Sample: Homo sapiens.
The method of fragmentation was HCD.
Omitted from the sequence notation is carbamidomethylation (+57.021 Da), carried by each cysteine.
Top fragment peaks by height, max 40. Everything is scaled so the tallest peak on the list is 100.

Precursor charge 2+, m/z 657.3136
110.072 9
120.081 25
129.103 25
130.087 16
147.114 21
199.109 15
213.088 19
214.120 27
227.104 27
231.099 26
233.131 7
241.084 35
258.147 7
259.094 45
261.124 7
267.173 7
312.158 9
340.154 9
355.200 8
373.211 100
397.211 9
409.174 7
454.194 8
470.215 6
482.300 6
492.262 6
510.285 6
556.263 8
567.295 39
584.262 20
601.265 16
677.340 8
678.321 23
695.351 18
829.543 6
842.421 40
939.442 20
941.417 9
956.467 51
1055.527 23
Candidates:
1) EEVNFQGHPEK [99%]
Modified residues: none
Chemical formula: C57H84N16O20
Calculated monoisotopic mass: 1312.6048 Da
Source protein: Calpain-8 (CAPN8, A6NHC0)
Position in protein: 270-280
Neutral mass: 1312.613 Da
Matched peaks: 110.072 is imm. H, 120.081 is imm. F, 129.103 is y1-18, 130.087 is y1-17, 147.114 is y1, 199.109 is internal-PE-28, 214.120 is internal-VN, 227.104 is internal-PE, 231.099 is a2, 241.084 is b2-18, 258.147 is y2-18, 259.094 is b2, 340.154 is b3-18, 355.200 is y3-18, 373.211 is y3, 454.194 is b4-18, 470.215 is internal-FQGH, 492.262 is y4-18, 567.295 is y5, 584.262 is b10^2+, 601.265 is b5-18, 677.340 is y6-18, 678.321 is y6-17, 695.351 is y6, 842.421 is y7, 939.442 is y8-17, 941.417 is b8, 956.467 is y8, 1055.527 is y9